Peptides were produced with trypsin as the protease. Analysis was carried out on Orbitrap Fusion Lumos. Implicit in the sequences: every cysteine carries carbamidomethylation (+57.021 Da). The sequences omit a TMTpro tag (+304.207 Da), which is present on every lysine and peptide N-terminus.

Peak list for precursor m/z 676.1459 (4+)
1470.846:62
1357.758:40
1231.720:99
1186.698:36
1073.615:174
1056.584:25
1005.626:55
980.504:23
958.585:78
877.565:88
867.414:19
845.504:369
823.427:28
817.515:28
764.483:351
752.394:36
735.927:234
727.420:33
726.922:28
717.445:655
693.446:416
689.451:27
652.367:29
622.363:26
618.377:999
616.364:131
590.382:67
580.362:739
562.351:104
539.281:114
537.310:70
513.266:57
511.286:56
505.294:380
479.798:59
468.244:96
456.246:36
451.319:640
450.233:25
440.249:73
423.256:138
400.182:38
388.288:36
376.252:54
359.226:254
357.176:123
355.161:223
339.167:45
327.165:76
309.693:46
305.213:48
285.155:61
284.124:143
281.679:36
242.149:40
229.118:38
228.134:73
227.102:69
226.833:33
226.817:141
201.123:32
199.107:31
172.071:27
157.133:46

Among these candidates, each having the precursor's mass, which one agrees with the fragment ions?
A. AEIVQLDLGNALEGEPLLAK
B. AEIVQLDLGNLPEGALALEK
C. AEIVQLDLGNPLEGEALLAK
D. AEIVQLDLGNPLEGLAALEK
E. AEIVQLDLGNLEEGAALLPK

Answer: B

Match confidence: 0.99
Assignments:
618.377  b3
580.362  y2
717.445  b4
451.319  y1
693.446  y3
505.294  b2
845.504  b5
764.483  y4
355.161  internal-PEGA
1073.615  b7
284.124  internal-PEG
616.364  y9^2+
357.176  internal-QLD
539.281  internal-PEGALA
562.351  y2-H2O
1231.720  y9
468.244  internal-PEGAL
877.565  y5
958.585  b6
228.134  internal-VQ
227.102  internal-PE
590.382  a3
1470.846  b11
285.155  internal-LGN
1005.626  y7
376.252  b1
305.213  tag ion
242.149  internal-QL
1357.758  b10
229.118  internal-LD
400.182  internal-DLGN
1186.698  b8
281.679  y2-H2O^2+
456.246  internal-VQLD
201.123  internal-LD-CO
199.107  internal-PE-CO
817.515  a5
172.071  internal-GN
689.451  a4
1056.584  b7-NH3